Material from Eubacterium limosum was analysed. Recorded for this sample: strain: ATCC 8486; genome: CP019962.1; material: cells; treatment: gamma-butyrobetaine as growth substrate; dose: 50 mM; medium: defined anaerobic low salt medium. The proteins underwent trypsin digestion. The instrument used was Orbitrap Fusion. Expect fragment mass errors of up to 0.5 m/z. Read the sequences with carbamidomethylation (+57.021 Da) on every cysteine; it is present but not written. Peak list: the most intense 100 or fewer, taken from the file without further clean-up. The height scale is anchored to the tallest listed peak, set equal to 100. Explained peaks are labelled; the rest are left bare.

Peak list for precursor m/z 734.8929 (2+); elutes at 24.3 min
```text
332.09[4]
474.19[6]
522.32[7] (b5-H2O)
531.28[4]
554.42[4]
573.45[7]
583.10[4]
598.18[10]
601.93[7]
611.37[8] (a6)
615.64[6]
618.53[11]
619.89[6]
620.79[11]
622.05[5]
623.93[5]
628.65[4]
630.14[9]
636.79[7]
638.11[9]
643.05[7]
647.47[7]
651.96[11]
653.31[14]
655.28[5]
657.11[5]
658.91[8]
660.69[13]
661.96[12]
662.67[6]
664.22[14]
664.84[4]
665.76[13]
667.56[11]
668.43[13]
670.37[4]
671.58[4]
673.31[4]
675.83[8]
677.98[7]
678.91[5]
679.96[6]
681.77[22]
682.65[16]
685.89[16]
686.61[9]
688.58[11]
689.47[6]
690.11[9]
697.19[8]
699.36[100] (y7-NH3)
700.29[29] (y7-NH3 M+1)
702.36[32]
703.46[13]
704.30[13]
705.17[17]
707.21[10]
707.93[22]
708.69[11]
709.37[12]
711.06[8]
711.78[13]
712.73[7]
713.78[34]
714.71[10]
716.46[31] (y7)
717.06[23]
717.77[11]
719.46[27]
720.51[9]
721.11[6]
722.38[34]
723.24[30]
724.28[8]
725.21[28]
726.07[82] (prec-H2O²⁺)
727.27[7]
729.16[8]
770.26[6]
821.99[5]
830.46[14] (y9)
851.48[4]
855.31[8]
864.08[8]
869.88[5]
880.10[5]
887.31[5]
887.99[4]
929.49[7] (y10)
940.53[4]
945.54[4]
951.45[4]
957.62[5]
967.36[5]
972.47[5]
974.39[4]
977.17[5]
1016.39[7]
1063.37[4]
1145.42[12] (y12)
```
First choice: HSVESVGGNVGLSVK (firm, 99%)
Modified residues: none; Precursor error: +2.1 ppm; Matched intensity: 25%; Residues whose order the peaks leave open: H1-V3, E4-S5, N9-K15